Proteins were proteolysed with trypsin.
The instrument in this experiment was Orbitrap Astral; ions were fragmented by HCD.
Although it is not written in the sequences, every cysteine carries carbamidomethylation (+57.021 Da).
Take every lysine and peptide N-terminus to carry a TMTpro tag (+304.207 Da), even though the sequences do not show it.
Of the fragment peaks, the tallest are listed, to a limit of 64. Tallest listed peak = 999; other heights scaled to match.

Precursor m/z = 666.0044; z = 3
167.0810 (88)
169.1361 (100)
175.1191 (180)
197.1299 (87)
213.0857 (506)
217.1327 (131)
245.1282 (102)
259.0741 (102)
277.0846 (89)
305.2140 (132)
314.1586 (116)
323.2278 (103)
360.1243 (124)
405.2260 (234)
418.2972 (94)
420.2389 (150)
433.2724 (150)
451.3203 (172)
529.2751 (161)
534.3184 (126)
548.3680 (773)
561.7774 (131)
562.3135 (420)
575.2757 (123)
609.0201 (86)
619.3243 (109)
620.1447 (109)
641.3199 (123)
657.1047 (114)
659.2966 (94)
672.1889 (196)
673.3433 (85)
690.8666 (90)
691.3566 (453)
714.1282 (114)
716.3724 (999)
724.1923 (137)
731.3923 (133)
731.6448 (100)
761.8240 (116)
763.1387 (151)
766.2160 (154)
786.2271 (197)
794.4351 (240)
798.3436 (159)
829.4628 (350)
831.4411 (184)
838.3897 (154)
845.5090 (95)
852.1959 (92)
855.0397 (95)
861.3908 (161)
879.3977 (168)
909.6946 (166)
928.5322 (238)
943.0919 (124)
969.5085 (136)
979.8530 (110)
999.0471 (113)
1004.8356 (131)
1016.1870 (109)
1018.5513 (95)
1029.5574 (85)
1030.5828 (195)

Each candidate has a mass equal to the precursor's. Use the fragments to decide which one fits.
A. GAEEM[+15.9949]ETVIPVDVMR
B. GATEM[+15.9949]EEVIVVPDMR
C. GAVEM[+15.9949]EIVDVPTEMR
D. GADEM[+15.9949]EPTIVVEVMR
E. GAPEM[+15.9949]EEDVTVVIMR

Best fit: A
Matching b and y ions: 11 for A, 6 for B, 2 for C, 3 for D and 2 for E.

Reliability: 0.99
Fragment ions: 175.1191 is y(1)+; 405.2260 is y(3)+; 619.3243 is y(5)+; 716.3724 is y(6)+; 829.4628 is y(7)+; 928.5322 is y(8)+; 1029.5574 is y(9)+; 433.2724 is b(2)+; 562.3135 is b(3)+; 691.3566 is b(4)+; 838.3897 is b(5)+; 673.3433 is b(4)-H2O+; 534.3184 is a(3)+; 305.2140 is intact tag